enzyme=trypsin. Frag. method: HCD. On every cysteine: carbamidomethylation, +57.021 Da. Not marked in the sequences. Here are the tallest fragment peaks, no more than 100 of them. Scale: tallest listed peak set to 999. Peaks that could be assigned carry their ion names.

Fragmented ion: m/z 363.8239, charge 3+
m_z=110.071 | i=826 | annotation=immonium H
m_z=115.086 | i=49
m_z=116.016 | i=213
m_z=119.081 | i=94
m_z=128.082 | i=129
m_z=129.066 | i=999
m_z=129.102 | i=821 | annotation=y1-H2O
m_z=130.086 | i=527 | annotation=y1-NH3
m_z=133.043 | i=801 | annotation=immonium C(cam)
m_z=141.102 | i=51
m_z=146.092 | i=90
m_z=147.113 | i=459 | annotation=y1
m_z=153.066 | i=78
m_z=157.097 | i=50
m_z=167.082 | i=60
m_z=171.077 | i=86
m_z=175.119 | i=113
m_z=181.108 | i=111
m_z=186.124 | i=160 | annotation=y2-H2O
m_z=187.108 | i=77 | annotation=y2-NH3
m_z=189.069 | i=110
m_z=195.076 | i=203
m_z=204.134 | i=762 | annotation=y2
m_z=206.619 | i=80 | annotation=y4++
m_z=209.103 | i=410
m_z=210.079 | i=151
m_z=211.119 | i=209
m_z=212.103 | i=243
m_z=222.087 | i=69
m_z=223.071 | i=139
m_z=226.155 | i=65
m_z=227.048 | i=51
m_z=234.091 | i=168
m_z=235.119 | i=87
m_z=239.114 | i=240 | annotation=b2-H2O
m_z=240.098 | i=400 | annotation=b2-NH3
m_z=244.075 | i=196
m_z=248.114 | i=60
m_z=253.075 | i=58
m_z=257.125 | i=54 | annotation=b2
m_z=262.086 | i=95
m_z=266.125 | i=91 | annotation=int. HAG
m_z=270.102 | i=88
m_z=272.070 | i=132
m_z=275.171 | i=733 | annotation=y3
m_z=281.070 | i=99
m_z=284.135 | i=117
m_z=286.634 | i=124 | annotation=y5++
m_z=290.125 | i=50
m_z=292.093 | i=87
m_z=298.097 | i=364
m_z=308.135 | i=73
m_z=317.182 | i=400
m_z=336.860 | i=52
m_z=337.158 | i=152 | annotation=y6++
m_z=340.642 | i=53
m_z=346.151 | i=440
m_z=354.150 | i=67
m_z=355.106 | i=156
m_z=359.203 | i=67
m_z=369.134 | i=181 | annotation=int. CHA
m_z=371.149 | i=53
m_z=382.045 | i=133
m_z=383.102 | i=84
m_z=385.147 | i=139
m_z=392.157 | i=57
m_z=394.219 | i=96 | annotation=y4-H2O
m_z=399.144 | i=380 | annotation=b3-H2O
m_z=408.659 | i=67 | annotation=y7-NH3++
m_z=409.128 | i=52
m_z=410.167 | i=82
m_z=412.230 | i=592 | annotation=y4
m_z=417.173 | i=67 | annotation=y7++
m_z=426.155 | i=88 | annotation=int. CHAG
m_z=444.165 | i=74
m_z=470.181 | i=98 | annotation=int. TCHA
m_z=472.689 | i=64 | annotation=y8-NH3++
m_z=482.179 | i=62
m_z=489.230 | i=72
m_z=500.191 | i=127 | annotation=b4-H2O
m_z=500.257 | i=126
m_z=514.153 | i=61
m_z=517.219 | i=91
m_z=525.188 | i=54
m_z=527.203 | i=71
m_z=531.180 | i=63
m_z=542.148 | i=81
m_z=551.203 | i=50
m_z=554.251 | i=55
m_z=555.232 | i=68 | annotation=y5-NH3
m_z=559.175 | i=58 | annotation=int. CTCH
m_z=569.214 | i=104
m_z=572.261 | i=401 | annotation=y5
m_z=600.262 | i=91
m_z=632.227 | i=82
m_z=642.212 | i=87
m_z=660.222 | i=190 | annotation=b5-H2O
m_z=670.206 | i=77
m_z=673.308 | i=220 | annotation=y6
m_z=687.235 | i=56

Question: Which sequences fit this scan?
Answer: QQCTCHAGK
Certainty: high

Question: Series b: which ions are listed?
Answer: b2.

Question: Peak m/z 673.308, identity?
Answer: The signal at m/z 673.308 is annotated y6: the last 6 residues (TCHAGK), charge 1+.